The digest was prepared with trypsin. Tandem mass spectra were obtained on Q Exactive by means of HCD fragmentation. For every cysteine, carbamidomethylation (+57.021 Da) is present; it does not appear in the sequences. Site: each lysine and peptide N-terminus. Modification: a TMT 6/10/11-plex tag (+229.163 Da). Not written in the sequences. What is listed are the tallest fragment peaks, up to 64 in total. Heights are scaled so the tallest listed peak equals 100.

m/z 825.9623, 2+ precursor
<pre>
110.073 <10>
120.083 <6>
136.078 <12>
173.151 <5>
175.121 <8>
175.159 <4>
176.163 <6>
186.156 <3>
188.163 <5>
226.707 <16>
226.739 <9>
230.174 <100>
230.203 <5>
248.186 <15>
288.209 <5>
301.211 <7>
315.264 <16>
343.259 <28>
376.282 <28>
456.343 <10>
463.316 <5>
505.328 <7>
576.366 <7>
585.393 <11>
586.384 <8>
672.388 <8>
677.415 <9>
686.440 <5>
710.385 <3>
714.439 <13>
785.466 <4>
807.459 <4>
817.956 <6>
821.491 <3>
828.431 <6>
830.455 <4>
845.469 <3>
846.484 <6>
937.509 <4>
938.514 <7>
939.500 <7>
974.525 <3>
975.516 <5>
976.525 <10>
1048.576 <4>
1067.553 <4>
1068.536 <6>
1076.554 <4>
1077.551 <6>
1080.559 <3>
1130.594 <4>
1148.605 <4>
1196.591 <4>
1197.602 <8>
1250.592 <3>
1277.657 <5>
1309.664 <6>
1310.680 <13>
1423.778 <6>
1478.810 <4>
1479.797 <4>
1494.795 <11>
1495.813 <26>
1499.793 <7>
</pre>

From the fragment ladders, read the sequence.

The precursor is at m/z 825.9623, its charge is 2+, and its neutral mass is 1649.910 Da.

Reading from the C-terminal end, the y series starts at water plus a proton (19.018):
y1 376.282: +357.264 = K(+229.16)
y2 505.328: +129.046 = E
y3 576.366: +71.038 = A
y4 677.415: +101.049 = T
y6 937.509: +260.094 = maybe E + M; order not shown
Subtract the last y ion from the whole peptide (MH+): 713.41 = a gap, left open

We read the b series from the N-terminus, starting from a proton (1.007):
b1 343.259: +342.252 = L/I with the terminal +229.16
b2 456.343: +113.084 = L/I
b3 585.393: +129.050 = E
b4 714.439: +129.046 = E
b5 845.469: +131.030 = M
b6 974.525: +129.056 = E

The peptide that matches is ILEEMETAEK, with a calculated mass of 1649.895 Da. The mass differences alone cannot distinguish L from I.

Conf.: 0.99
Labelled peaks: y1 (376.282) | y2 (505.328) | y3 (576.366) | y4 (677.415) | y6 (937.509) | b1 (343.259) | b2 (456.343) | b3 (585.393) | b4 (714.439) | b5 (845.469) | b6 (974.525) | a1 (315.264) | a4 (686.440) | intact tag (230.174)